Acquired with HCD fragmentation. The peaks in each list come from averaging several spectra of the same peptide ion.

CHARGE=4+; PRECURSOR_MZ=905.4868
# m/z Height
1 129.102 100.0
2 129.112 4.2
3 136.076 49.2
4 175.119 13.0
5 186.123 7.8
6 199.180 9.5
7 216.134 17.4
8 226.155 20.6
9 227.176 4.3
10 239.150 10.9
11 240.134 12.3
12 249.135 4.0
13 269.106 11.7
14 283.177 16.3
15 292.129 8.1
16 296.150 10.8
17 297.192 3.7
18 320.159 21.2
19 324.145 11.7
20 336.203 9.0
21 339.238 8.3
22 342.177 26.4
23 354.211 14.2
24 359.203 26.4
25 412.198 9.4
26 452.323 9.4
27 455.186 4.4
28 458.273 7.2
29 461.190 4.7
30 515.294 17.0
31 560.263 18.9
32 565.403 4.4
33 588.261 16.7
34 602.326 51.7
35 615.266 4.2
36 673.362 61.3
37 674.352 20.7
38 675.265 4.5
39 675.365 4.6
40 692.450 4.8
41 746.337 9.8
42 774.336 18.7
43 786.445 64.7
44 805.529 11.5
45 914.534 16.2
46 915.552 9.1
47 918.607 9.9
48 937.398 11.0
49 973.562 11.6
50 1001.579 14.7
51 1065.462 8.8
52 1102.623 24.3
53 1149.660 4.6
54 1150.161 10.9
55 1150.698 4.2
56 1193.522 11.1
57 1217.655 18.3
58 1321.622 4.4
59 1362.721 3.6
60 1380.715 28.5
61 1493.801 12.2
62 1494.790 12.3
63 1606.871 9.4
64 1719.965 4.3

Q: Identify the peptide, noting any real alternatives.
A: VGYMHWYQQKPGKAPKLLIYDTSKLASGVPSR (confidence 0.99)

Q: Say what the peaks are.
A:
a2: 129.102
y8: 786.445
y7: 673.362
y6: 602.326
immonium Y: 136.076
y13: 1380.715
y3-17: 342.177
y3: 359.203
y11: 1102.623
b3: 320.159
int. KP: 226.155
a5: 560.263
b6: 774.336
y12: 1217.655
int. SK: 216.134
y5: 515.294
b5: 588.261
int. KPG: 283.177
y9: 914.534
y10: 1001.579
int. QKP: 354.211
y1: 175.119
y14+i: 1494.790
y14: 1493.801
int. HW: 324.145
int. MH: 269.106
b9: 1193.522
b7: 937.398
y22^2+i: 1150.161
int. HW-28: 296.150
a6: 746.337
int. LL-28: 199.180
int. PKLL: 452.323
y15: 1606.871
y9+i: 915.552
b8: 1065.462
int. PKL: 339.238
int. YQ: 292.129
int. GK: 186.123
y4: 458.273
y22^2: 1149.660
int. PKLLI: 565.403
b10: 1321.622
int. MHW: 455.186
int. LL: 227.176
y16: 1719.965
immonium R: 129.112
int. HWYQ: 615.266
int. KAP: 297.192
y13-18: 1362.721

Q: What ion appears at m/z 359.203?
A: m/z 359.203 represents y3, namely the last 3 residues (PSR), charge 1+.